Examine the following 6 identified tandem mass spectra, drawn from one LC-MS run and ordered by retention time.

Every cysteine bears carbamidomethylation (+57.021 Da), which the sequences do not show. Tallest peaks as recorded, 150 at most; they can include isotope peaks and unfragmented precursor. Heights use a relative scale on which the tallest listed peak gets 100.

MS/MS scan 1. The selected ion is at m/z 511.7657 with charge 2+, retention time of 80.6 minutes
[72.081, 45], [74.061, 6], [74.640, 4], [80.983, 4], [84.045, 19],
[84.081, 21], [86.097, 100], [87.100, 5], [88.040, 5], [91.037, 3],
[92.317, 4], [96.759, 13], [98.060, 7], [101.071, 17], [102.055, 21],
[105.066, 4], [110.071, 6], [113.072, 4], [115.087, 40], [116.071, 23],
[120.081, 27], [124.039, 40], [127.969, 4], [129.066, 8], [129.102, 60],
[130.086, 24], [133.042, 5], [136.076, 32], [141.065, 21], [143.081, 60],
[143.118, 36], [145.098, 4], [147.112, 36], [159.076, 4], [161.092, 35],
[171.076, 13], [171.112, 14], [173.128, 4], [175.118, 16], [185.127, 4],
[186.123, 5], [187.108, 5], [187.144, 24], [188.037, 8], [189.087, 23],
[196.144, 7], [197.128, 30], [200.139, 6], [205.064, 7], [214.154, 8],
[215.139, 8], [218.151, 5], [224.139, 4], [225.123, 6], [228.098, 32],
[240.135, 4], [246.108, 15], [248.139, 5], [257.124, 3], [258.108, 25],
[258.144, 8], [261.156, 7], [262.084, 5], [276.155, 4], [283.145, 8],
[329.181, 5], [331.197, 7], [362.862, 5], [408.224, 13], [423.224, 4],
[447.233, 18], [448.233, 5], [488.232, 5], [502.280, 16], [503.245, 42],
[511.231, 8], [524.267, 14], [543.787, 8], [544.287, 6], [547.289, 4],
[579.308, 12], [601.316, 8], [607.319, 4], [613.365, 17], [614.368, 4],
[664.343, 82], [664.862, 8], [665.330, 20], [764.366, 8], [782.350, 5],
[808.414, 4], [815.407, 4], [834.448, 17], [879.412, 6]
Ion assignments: 147.112 is y1 | 261.156 is y3 | 408.224 is y4 | 607.319 is y6 | 664.343 is y7 | 834.448 is y9 | 189.087 is b2 | 246.108 is b3 | 129.102 is y1-H2O | 130.086 is y1-NH3 | 186.123 is y2-H2O | 187.108 is y2-NH3 | 171.076 is b2-H2O | 228.098 is b3-H2O | 161.092 is a2 | 257.124 is internal-GAQ | 329.181 is internal-TGIG | 74.061 is immonium T | 84.045 is immonium Q-NH3 | 84.081 is immonium K-NH3 | 86.097 is immonium L/I | 101.071 is immonium Q | 120.081 is immonium F | 87.100 is immonium L/I iso1
Plausible peptides:
1. STGIGAQFGGK, secure, 99%
Molecular formula: C44H71N13O15; Mass error: -2.4 ppm; Matched intensity: 41%

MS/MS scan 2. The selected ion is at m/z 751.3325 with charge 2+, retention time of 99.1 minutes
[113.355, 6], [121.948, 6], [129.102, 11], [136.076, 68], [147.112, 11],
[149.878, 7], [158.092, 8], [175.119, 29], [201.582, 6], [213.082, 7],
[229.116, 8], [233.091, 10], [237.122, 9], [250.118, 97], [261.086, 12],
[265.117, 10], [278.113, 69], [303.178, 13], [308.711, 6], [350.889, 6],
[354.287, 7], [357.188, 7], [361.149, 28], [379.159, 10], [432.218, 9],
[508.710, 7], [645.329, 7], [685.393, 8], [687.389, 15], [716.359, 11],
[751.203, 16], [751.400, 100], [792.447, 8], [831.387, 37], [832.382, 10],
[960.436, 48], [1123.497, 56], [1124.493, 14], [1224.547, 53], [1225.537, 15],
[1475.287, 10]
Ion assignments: 175.119 is y1 | 303.178 is y3 | 432.218 is y4 | 645.329 is y6 | 716.359 is y7 | 831.387 is y8 | 960.436 is y9 | 1123.497 is y10 | 1224.547 is y11 | 278.113 is b2 | 379.159 is b3 | 158.092 is y1-NH3 | 261.086 is b2-NH3 | 361.149 is b3-H2O | 250.118 is a2 | 229.116 is internal-VE | 237.122 is internal-YT-CO | 265.117 is internal-YT | 136.076 is immonium Y | 1124.493 is y10 iso1
Plausible peptides:
1. NYTYEDANVEGAR, secure, 99%
Molecular formula: C63H92N18O25; Mass error: +1.6 ppm; Matched intensity: 68%

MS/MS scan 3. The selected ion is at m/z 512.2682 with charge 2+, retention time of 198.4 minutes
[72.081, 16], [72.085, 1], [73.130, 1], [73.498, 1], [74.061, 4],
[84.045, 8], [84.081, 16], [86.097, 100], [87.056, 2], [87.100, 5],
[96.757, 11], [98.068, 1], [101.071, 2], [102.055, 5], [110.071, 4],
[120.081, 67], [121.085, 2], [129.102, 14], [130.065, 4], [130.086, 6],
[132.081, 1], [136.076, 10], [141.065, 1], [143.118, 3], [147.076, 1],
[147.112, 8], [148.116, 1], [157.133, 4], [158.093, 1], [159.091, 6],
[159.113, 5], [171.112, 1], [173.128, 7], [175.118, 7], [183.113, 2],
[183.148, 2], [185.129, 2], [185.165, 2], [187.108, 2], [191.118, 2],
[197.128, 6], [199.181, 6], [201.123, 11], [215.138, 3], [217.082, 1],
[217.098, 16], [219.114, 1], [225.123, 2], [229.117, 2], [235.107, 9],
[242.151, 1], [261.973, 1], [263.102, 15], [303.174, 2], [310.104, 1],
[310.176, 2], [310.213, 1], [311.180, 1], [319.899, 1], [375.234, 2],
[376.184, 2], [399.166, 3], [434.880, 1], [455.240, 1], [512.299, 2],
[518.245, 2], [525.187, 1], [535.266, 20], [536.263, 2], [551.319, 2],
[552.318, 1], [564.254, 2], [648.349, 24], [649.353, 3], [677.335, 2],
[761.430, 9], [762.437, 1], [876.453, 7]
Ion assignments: 175.118 is y1 | 375.234 is y3 | 535.266 is y4 | 648.349 is y5 | 761.430 is y6 | 876.453 is y7 | 263.102 is b2 | 376.184 is b3 | 158.093 is y1-NH3 | 235.107 is a2 | 173.128 is internal-TV-CO | 183.113 is internal-TV-H2O | 201.123 is internal-TV | 229.117 is internal-DI | 72.081 is immonium V | 74.061 is immonium T | 86.097 is immonium L/I | 120.081 is immonium F | 87.100 is immonium L/I iso1 | 121.085 is immonium F iso1 | 649.353 is y5 iso1 | 762.437 is y6 iso1
Plausible peptides:
1. FDILCTVR, secure, 99%
Molecular formula: C45H74N12O13S; Mass error: -0.1 ppm; Matched intensity: 62%

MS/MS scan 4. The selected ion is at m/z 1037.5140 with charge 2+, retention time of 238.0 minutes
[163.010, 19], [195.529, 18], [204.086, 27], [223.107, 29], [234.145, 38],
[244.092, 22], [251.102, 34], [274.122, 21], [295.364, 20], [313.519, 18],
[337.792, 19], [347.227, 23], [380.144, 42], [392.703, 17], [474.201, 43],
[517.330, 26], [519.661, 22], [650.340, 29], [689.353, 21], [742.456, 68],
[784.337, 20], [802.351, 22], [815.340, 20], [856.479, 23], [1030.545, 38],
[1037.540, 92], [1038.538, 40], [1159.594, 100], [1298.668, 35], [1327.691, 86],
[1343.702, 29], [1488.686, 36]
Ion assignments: 234.145 is y2 | 347.227 is y3 | 517.330 is y5 | 856.479 is y8 | 1030.545 is y10 | 1159.594 is y11 | 1343.702 is y13 | 802.351 is b8 | 784.337 is b8-H2O | 244.092 is internal-NE
Plausible peptides:
1. SANELSEAIESSNPQGILSK, probable, 90%
Molecular formula: C86H144N24O35; Mass error: -4.4 ppm; Matched intensity: 31%

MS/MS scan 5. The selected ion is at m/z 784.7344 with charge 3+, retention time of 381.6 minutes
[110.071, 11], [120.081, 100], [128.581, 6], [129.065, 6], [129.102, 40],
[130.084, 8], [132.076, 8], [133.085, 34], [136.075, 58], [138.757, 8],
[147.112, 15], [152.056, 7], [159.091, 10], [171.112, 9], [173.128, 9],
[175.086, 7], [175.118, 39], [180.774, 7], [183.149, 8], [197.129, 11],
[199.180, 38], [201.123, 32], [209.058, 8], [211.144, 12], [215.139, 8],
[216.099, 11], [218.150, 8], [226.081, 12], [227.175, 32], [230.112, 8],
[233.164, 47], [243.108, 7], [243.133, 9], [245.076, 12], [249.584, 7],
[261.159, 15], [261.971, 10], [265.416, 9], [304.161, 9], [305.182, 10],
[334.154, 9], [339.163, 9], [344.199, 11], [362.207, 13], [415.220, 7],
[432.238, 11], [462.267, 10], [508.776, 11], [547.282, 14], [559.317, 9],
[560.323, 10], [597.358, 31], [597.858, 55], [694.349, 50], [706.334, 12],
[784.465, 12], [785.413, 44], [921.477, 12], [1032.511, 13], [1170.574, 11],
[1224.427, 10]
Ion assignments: 147.112 is y1 | 218.150 is y2 | 305.182 is y3 | 547.282 is y5 | 694.349 is y6 | 921.477 is y8 | 261.159 is b2 | 362.207 is b3 | 129.102 is y1-H2O | 130.084 is y1-NH3 | 201.123 is y2-NH3 | 339.163 is y6-NH3^2 | 1032.511 is y9-NH3 | 344.199 is b3-H2O | 233.164 is a2 | 120.081 is immonium F
Plausible peptides:
1. LFTLDQQQTDLQNIFNQSAK, probable, 90%
Molecular formula: C103H162N28O35; Mass error: +2.4 ppm; Matched intensity: 37%

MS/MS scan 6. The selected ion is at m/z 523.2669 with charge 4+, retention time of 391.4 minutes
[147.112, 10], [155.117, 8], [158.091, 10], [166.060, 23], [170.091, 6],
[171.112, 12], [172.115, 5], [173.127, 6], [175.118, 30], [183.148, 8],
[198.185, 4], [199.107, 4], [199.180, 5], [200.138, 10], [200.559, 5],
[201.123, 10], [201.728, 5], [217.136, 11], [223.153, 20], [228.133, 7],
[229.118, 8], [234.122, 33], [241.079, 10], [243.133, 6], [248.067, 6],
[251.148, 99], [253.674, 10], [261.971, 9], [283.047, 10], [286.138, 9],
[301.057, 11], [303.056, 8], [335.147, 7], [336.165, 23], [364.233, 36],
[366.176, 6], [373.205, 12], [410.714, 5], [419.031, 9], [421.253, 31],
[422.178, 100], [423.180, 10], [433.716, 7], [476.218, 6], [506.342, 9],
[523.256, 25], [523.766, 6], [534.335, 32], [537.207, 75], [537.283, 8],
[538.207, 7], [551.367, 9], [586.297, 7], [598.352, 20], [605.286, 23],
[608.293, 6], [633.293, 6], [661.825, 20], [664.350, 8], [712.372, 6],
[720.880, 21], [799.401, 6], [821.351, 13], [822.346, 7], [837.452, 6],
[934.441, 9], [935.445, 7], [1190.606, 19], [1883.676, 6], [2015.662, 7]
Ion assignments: 175.118 is y1 | 335.147 is y2 | 422.178 is y3 | 537.207 is y4 | 821.351 is y7 | 934.441 is y8 | 251.148 is b2 | 364.233 is b3 | 421.253 is b4 | 534.335 is b5 | 720.880 is b13^2 | 158.091 is y1-NH3 | 712.372 is b13-NH3^2 | 223.153 is a2 | 506.342 is a5 | 171.112 is internal-LG | 200.138 is internal-NI-CO | 201.123 is internal-EV-CO | 228.133 is internal-NI | 229.118 is internal-EV | 248.067 is internal-SC | 366.176 is internal-EVH | 423.180 is y3 iso1 | 538.207 is y4 iso1 | 935.445 is y8 iso1
Plausible peptides:
1. IHLGLQEEVHLGNIDSCR, secure, 99%
Molecular formula: C88H144N28O29S; Mass error: +0.5 ppm; Matched intensity: 56%

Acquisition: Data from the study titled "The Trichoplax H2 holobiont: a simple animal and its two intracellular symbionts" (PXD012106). Organism(s): Trichoplax sp. H2. The proteins underwent trypsin digestion. MS instrument: Q Exactive | fragmentation: HCD.